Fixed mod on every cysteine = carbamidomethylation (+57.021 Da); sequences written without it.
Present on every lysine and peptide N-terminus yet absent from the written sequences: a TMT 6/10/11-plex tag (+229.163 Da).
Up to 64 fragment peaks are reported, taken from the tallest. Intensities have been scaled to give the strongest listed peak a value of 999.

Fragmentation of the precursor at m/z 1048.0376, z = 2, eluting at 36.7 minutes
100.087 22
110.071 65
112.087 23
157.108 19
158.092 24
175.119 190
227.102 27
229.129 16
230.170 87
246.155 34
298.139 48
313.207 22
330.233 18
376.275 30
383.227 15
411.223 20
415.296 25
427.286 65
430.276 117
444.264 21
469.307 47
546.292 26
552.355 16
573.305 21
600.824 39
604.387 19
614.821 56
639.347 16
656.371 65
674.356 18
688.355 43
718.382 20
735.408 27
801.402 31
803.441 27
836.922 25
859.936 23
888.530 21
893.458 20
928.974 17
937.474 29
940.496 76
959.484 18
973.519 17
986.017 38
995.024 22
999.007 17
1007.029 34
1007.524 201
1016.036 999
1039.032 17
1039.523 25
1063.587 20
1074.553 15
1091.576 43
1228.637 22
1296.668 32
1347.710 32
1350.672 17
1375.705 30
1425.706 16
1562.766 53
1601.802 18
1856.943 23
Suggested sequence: M[+15.9949]RHEVQEHFPEALAR
Posterior probability: 99%
Calculated monoisotopic mass: 2094.0632 Da
Precursor error: -1.2 ppm
Intensity explained: 67%
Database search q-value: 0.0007
Assignments: H immonium at 110.071, R-NH3 immonium at 112.087, y1-H2O at 157.108, y1-NH3 at 158.092, y1 at 175.119, y2-NH3 at 229.129, intact tag at 230.170, y2 at 246.155, int(PEA) at 298.139, int(PEAL) at 411.223, y4 at 430.276, b2-CH4SO at 469.307, y6-NH3 at 639.347, y6 at 656.371, b4-CH4SO at 735.408, y7 at 803.441, y14 2+ at 859.936, y8 at 940.496, precursor-CH4SO 2+ at 1016.036, precursor-H2O 2+ at 1039.032, precursor-NH3 2+ at 1039.523, b7-CH4SO at 1091.576, b8-CH4SO at 1228.637, y11 at 1296.668, b9-CH4SO at 1375.705, y12 at 1425.706, y13 at 1562.766, b11-CH4SO at 1601.802, b14-CH4SO at 1856.943

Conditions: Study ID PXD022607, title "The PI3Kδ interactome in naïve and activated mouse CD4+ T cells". Species of origin: Mus musculus. Conditions of this sample: material: CD4+ T cell blasts; extract: streptavidin affinity purification; mixed: p110δ-AviTag vs control pull-down, unstimulated vs TCR-stimulated. The protein sample was treated with trypsin for digestion. The measurements used Q Exactive Plus as the mass spectrometer and HCD for fragmentation.